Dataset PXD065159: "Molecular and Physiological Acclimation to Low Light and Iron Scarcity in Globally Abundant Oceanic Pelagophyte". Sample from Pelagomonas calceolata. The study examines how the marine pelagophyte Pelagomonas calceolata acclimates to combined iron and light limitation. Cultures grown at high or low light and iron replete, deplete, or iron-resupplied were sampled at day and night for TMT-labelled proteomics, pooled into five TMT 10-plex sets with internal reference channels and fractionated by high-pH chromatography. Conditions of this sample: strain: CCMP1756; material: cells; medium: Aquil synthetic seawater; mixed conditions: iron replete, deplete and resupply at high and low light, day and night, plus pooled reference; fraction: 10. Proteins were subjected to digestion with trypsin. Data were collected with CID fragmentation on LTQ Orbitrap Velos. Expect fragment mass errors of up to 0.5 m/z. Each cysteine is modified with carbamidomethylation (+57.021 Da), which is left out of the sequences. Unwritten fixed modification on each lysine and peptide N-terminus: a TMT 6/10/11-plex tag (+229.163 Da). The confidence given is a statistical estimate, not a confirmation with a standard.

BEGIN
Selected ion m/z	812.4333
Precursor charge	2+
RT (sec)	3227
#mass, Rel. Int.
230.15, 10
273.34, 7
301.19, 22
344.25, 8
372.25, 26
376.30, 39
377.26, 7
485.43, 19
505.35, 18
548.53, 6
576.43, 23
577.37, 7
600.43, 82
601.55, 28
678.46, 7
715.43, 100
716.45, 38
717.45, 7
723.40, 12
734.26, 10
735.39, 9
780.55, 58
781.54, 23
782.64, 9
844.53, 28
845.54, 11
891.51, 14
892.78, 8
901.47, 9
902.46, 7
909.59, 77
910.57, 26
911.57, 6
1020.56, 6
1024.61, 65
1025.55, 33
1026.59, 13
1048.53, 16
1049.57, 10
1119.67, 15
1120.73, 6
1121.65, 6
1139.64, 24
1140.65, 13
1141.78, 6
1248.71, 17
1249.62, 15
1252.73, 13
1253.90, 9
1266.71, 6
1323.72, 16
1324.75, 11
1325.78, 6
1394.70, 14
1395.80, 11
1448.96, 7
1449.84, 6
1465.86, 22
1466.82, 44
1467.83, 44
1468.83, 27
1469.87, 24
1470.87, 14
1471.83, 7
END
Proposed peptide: AALDDEGFAEK 99%
Bond coverage: 10 of 10
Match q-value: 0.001
Measured neutral mass: 1622.852 Da
Order taken from the database: none
Matched peaks:
y1: 376.30
y2: 505.35
y3: 576.43
y4: 723.40
y5: 780.55
y6: 909.59
y7: 1024.61
y8: 1139.64
y9: 1252.73
y10: 1323.72
b1: 301.19
b2: 372.25
b3: 485.43
b4: 600.43
b5: 715.43
b6: 844.53
b7: 901.47
b8: 1048.53
b9: 1119.67
b10: 1248.71
y6-H2O: 891.51
y8-H2O: 1121.65
a1: 273.34
a2: 344.25
a8: 1020.56
y1 isotope: 377.26
y3 isotope: 577.37
b4 isotope: 601.55
b5 isotope: 716.45
y5 isotope: 781.54
b6 isotope: 845.54
y6 isotope: 910.57
y7 isotope: 1025.55
b8 isotope: 1049.57
b9 isotope: 1120.73
y8 isotope: 1140.65
b10 isotope: 1249.62
y9 isotope: 1253.90
y10 isotope: 1324.75